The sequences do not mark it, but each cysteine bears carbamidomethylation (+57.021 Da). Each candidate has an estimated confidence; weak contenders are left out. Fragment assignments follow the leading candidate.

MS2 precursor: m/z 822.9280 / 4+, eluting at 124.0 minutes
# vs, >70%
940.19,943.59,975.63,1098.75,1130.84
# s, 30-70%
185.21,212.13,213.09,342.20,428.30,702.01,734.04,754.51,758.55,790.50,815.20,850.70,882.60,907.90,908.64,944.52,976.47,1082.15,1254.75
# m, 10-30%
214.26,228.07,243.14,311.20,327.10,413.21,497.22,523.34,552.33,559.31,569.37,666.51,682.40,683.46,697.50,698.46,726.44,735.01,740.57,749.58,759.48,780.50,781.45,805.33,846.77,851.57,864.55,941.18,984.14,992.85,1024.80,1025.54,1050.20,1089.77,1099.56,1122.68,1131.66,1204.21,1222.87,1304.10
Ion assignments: 185.21 = a2+ | 213.09 = b2+ | 342.20 = b3+ | 428.30 = y3+ | 552.33 = b5-NH3+ | 569.37 = b5+ | 682.40 = b6+ | 698.46 = y11++ | 734.04 = y12++ | 754.51 = b14-H2O++ or y20+++ | 846.77 = b16-H2O++ or y14++ | 864.55 = b8-H2O+ | 882.60 = y15++ or b8+ | 907.90 = y24+++ | 940.19 = y16++ | 975.63 = y17++ | 1082.15 = y19++ | 1130.84 = y20++ | 1204.21 = y21++ | 1254.75 = y22++ | 1304.10 = y23++
Rank 1: VLEINLVTFPNVADAILANGM(ox)FSHYDRPR [very strong]
Formula: C148H230N40O43S | Calculated monoisotopic mass: 3287.6761 Da | Mass error: +2.1 ppm | Explained intensity: 39% | Cleavages seen: 13 of 28 | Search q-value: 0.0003 | Observed mass: 3287.683 Da

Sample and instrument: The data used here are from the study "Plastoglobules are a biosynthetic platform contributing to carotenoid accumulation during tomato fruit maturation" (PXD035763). The sample was sourced from Solanum lycopersicum. Conditions of this sample: strain: Micro-Tom; material: fruit plastoglobules. The digest was prepared with trypsin. Data were collected on Orbitrap Exploris 480. Fragment masses are of low resolution, good to about 0.5 m/z.